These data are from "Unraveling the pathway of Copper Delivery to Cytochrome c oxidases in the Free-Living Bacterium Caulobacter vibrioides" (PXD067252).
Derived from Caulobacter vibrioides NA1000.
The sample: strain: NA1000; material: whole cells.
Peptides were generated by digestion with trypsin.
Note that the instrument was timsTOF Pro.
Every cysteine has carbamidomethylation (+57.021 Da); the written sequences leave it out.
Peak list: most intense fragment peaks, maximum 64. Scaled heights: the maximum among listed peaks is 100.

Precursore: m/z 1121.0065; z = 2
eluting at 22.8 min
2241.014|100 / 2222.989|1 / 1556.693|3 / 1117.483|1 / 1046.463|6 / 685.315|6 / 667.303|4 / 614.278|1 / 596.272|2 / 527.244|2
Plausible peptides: {"APEAASSAPAAEAAPASDDGEEVK": "60%"}
Measured neutral mass: 2239.998 Da
What each peak is:
527.244,b6
596.272,b7-H2O
614.278,b7
667.303,b8-H2O
685.315,b8
1046.463,y10
1117.483,y11
1556.693,y16
2241.014,prec